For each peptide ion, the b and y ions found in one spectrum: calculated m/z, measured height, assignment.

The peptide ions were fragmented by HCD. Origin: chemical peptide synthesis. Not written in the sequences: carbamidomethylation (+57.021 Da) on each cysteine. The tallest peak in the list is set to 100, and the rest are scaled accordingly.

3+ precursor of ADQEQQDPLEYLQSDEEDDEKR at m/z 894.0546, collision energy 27
175.119	8	y1
187.071	15	b2
303.214	8	y2
315.130	29	b3
432.257	6	y3
444.173	25	b4
460.701	3	y7++
518.215	4	y8++
547.283	7	y4
561.731	14	y9++
572.231	15	b5
625.760	10	y10++
662.310	4	y5
682.302	13	y11++
700.290	9	b6
763.834	17	y12++
791.353	5	y6
815.317	10	b7
828.355	11	y13++
920.396	9	y7
933.424	100	y15++
990.937	56	y16++
1025.453	2	b9
1035.422	10	y8
1054.966	37	y17++
1118.996	27	y18++
1122.455	28	y9
1154.496	5	b10
1183.517	29	y19++
1247.546	3	y20++
1250.513	19	y10
1317.559	4	b11
1363.597	9	y11
1526.661	7	y12
1655.703	3	y13
1865.840	2	y15

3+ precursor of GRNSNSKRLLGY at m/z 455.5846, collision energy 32
182.081	100	y1
214.130	5	b2
239.103	44	y2
328.173	7	b3
415.205	14	b4
418.753	4	y7++
450.742	55	b8++
475.775	4	y8++
507.284	31	b9++
529.248	25	b5
563.826	38	b10++
576.312	7	y10++
592.336	95	b11++
616.280	8	b6
621.372	27	y5
744.375	4	b7
749.467	15	y6
836.499	14	y7

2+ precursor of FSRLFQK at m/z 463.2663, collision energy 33
147.113	71	y1
235.108	5	b2
275.171	9	y2
326.184	4	b5++
389.732	7	y6++
390.214	4	b6++
391.209	44	b3
422.240	4	y3
504.293	38	b4
651.361	100	b5
691.425	6	y5
778.457	33	y6
779.420	80	b6

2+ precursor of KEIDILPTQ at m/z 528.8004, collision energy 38
258.145	15	b2
345.177	1	y3
371.229	24	b3
458.261	19	y4
486.256	40	b4
571.345	26	y5
599.340	100	b5

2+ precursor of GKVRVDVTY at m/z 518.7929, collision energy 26
182.081	69	y1
186.124	9	b2
283.129	61	y2
285.192	2	b3
328.198	7	b6++
377.732	16	b7++
382.197	3	y3
428.256	100	b8++
441.293	3	b4
490.282	1	y8++
540.362	4	b5
596.293	2	y5
655.389	23	b6
752.394	5	y6
754.457	62	b7
851.462	15	y7
855.505	49	b8

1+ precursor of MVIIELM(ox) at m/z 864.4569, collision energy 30
166.053	54	y1
231.116	95	b2
279.137	68	y2
344.200	100	b3
408.180	10	y3
457.284	20	b4
521.264	19	y4
586.327	28	b5

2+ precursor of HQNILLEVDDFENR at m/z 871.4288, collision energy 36
175.119	57	y1
266.125	100	b2
289.162	65	y2
380.168	99	b3
493.252	34	b4
565.273	99	y4
606.336	12	b5
680.300	69	y5
795.327	20	y6
894.395	33	y7
1023.438	45	y8
1136.522	53	y9
1249.606	59	y10
1362.690	25	y11
1476.733	44	y12